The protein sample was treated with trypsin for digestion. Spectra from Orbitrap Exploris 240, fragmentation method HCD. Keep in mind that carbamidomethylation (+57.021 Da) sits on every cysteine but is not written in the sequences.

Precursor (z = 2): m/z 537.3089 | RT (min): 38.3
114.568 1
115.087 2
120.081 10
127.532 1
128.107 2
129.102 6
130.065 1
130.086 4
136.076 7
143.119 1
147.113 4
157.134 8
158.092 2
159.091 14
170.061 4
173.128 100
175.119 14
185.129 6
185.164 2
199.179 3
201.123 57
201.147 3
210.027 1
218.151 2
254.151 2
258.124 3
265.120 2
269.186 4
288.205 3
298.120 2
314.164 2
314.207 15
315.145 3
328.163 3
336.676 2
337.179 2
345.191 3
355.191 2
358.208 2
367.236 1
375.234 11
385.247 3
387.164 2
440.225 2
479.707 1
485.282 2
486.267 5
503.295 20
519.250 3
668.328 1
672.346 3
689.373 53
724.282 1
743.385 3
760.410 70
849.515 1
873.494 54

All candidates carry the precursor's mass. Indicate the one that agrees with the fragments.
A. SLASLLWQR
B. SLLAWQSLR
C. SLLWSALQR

SLLAWQSLR, choice B. b and y ions with a match: 3 for A, 11 for B and 5 for C.

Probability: 0.99
Peak identities: 175.119 y1 | 288.205 y2 | 375.234 y3 | 503.295 y4 | 689.373 y5 | 345.191 y5++ | 760.410 y6 | 873.494 y7 | 201.123 b2 | 314.207 b3 | 385.247 b4 | 158.092 y1-NH3 | 358.208 y3-NH3 | 485.282 y4-H2O | 486.267 y4-NH3 | 672.346 y5-NH3 | 336.676 y5-NH3++ | 743.385 y6-NH3 | 367.236 b4-H2O | 173.128 a2 | 157.134 int(LA-CO) | 185.129 int(LA) | 258.124 int(AW) | 315.145 int(WQ) | 159.091 immonium W